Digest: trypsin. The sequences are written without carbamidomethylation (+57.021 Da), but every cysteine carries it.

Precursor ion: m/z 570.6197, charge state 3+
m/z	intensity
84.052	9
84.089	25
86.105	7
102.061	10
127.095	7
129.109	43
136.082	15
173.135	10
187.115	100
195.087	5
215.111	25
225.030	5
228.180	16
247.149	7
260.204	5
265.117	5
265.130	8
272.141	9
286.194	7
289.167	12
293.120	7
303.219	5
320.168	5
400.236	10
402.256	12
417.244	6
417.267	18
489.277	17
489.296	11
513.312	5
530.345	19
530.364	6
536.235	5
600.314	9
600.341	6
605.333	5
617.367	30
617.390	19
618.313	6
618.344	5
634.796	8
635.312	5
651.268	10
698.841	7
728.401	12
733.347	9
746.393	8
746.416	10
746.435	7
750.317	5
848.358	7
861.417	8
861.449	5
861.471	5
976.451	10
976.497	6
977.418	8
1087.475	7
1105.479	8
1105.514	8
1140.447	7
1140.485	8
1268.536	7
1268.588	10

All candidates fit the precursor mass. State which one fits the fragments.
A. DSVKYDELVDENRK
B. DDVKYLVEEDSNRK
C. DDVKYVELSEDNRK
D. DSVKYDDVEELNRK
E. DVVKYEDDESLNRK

Answer: E, DVVKYEDDESLNRK.

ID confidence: 0.99
Explained peaks: 286.194 [y2-NH3], 303.219 [y2], 400.236 [y3-NH3], 417.267 [y3], 513.312 [y4-NH3], 530.345 [y4], 536.235 [internal KYED], 600.341 [y5-NH3], 605.333 [b5], 617.367 [y5], 634.796 [y10++], 698.841 [y11++], 728.401 [y6-H2O], 746.416 [y6], 861.449 [y7], 976.451 [y8], 1105.514 [y9], 1268.588 [y10]